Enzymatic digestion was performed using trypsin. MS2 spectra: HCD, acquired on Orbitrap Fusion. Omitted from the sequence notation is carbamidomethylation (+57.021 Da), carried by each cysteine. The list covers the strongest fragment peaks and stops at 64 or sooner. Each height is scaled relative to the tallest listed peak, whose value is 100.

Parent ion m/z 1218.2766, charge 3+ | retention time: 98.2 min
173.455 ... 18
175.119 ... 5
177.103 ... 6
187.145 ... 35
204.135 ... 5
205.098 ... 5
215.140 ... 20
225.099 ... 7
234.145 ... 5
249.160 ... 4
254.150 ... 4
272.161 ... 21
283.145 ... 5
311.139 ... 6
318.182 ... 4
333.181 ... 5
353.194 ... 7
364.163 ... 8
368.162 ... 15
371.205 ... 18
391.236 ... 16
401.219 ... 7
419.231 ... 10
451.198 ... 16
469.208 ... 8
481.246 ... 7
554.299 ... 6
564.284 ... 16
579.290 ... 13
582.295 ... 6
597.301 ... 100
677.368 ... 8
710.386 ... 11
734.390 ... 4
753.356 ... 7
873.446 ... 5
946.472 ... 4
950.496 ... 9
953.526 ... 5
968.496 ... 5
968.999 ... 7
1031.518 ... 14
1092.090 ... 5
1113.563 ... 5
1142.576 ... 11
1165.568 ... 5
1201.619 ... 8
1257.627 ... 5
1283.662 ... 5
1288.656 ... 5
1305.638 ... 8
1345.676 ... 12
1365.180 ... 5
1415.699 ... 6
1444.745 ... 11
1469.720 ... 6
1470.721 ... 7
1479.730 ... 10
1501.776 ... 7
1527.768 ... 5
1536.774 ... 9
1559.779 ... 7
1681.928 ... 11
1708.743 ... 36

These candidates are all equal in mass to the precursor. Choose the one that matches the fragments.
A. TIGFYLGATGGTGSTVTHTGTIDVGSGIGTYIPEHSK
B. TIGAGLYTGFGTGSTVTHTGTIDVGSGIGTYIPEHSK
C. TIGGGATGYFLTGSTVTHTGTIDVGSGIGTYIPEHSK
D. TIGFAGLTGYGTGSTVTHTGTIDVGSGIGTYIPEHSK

Option A.

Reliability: high, 99%
Annotated peaks: y(5) = 597.30 | a(2) = 187.15 | b(3) = 272.16 | b(2) = 215.14 | y(3) = 371.21 | a(4) = 391.24 | internal-PEHS = 451.20 | b(5)-H2O = 564.28 | internal-GFY = 368.16 | y(9) = 1031.52 | y(5)-H2O = 579.29 | y(13) = 1345.68 | y(6) = 710.39 | y(14) = 1444.75 | y(31)^2 = 1479.73 | b(4) = 419.23 | internal-PEH = 364.16 | b(6)-H2O = 677.37 | y(11) = 1201.62 | y(31)-H2O^2 = 1470.72 | internal-IGFY = 481.25 | y(3)-H2O = 353.19 | y(15) = 1559.78 | b(4)-H2O = 401.22 | internal-HS = 225.10 | y(3)-H2O^2 = 177.10 | b(5) = 582.30 | a(5) = 554.30 | y(29)^2 = 1415.70 | internal-FY = 311.14 | y(28)^2 = 1365.18 | y(32)-NH3^2 = 1527.77 | y(12) = 1288.66 | internal-FY-CO = 283.15 | y(25)^2 = 1257.63 | y(2) = 234.15 | y(7) = 873.45 | internal-GF = 205.10 | b(3)-H2O = 254.15 | internal-IGF = 318.18 | b(7)-H2O = 734.39